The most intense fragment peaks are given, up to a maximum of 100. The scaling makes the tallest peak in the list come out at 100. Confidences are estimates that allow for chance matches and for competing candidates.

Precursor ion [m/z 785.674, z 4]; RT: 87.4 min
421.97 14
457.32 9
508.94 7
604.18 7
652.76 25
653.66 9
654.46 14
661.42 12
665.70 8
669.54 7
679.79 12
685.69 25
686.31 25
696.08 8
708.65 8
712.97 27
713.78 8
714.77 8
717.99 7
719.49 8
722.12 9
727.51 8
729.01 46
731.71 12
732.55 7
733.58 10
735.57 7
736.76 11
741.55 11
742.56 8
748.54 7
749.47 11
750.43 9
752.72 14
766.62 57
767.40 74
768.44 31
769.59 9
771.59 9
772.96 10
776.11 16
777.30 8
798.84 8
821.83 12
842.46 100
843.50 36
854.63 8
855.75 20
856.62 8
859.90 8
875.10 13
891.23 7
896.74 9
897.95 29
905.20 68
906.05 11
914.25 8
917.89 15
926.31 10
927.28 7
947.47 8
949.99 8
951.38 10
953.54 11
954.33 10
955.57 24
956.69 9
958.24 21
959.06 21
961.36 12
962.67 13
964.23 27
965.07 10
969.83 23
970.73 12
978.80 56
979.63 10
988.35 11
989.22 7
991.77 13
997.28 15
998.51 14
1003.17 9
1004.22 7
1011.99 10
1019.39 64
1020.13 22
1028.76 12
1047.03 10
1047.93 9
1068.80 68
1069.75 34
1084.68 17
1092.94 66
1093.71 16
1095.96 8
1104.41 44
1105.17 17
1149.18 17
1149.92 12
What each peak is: 842.46 (y8); 905.20 (b17++); 1092.94 (b20++); 766.62 (b21+++); 978.80 (b18++); 729.01 (b20+++); 843.50 (y8 isotope); 712.97 (b13++); 955.57 (y9); 855.75 (b16++); 1149.18 (b21++); 1084.68 (y10); 749.47 (b7); 741.55 (b14++); 956.69 (y9 isotope); 798.84 (b15++ or b22+++)
Proposed sequence: ARIGITHFAQSELGDIVFVELPEVGAEIK as its M+1 isotope
Certainty: medium, 80%
Next best: none

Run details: Source species: Bacillus subtilis subsp. subtilis str. 168. Sample conditions: strain: 168 trp+; material: cells (intracellular proteins); extract: Lys-C digest; method: LTQ Orbitrap Elite, CID. Fragmentation | CID. Fragments were measured at unit resolution, so match them within 0.5 m/z.